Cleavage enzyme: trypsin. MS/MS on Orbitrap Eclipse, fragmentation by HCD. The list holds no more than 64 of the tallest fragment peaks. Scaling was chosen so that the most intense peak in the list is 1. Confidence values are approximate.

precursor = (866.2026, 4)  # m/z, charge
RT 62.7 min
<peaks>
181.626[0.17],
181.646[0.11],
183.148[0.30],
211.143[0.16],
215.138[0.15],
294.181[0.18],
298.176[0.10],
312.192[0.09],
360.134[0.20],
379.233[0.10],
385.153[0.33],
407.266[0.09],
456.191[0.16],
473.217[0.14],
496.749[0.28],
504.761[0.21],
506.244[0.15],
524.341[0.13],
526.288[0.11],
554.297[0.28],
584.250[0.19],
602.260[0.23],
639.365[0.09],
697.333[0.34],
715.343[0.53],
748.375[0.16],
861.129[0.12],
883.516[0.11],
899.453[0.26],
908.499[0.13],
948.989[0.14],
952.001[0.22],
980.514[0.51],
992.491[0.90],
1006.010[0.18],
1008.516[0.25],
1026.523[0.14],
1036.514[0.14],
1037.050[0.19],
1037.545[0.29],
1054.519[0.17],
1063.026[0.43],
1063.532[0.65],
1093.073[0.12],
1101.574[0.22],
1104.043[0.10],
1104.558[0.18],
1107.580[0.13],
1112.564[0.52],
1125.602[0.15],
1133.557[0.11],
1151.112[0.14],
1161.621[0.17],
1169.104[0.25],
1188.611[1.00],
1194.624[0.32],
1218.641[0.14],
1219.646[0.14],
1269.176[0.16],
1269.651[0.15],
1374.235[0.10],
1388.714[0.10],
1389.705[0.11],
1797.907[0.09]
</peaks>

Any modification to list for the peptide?
Reportable modification: yes; carbamidomethylation on C3.

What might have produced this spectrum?
ELC[+57.0215]AQLPITVLVNNVGQSHSIPVPFLETEEK
Estimated probability: 0.99

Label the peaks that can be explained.
183.15 (LP-CO internal), 211.14 (LP internal), 215.14 (a2+), 294.18 (PVP internal), 298.18 (SIP internal), 312.19 (PIT internal), 360.13 (C[+57.0215]AQ internal), 385.15 (b3-H2O+), 407.27 (IPVP internal), 456.19 (b4-H2O+), 473.22 (LC[+57.0215]AQ internal), 496.75 (y8++), 506.24 (y4+), 524.34 (PITVL internal), 584.25 (b5-H2O+), 602.26 (b5+), 697.33 (b6-H2O+), 715.34 (b6+), 748.38 (y6+), 899.45 (y16++), 948.99 (y17++), 992.49 (y8+), 1006.01 (y18++), 1008.52 (b9-H2O+), 1026.52 (b9+), 1037.55 (b19++), 1054.52 (y19-NH3++), 1063.03 (y19++), 1063.53 (y19++ iso1), 1104.04 (y20-NH3++), 1107.58 (b10-H2O+), 1112.56 (y20++), 1125.60 (b10+), 1169.10 (y21++), 1188.61 (y10+), 1218.64 (y22++), 1269.18 (y23++), 1374.24 (y25++), 1388.71 (y12+), 1797.91 (y16+)

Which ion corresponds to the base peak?
Peak m/z 1188.611 -> y10+: the last 10 residues (PVPFLETEEK), charge 1+.